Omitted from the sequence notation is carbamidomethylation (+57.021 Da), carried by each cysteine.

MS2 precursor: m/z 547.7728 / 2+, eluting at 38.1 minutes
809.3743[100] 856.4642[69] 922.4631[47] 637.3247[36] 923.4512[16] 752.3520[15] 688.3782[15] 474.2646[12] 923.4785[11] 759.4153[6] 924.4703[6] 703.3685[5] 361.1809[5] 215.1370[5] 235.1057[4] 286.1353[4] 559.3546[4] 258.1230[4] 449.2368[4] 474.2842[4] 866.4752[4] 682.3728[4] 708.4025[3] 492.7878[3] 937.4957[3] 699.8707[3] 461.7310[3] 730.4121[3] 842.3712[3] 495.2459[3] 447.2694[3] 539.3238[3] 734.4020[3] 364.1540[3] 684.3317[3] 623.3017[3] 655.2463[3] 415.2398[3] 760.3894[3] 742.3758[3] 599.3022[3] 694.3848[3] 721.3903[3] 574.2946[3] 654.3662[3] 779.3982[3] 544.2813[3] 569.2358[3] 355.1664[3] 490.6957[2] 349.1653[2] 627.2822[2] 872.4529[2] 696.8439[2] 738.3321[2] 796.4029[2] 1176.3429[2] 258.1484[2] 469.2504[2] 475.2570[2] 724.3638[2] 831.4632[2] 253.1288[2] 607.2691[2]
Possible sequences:
* TAIGDYLGER (99%)
Precursor error: -8.5 ppm
Explained intensity: 44%
Backbone bonds with an ion: 6 of 9
Explained peaks: 809.3743 y7 | 922.4631 y8 | 637.3247 y5 | 752.3520 y6 | 474.2646 y4 | 361.1809 y3 | 461.7310 y8 2+

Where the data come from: Sample organism: Homo sapiens. Sample details: material: esophagogastric junction tissue. Protein cleavage by trypsin. Acquired on autoflex.